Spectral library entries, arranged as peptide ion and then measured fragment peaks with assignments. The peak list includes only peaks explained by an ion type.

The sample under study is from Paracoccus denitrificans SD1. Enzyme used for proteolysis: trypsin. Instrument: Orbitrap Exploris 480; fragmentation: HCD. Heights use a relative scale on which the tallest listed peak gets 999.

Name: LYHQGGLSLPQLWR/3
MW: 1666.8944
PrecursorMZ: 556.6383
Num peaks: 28
136.076 46 Y immonium
175.119 91 y1
198.123 25 int(PQ-CO)
226.118 121 int(PQ)
266.124 51 int(HQ)
339.202 57 int(LPQ)
341.687 85 y5-NH3++
350.200 473 y5++
361.198 75 y2
414.213 74 b3
419.712 39 b8-H2O++
428.718 26 b8++
474.282 181 y3
542.273 49 b4
585.316 40 y4-NH3
599.297 26 b5
602.340 204 y4
656.316 87 b6
682.366 37 y5-NH3
699.393 999 y5
741.405 39 a7
769.399 95 b7
812.475 33 y6
838.420 304 b8-H2O
856.429 178 b8
899.501 31 y7
951.502 44 b9-H2O
969.519 24 b9
Reliability: 0.99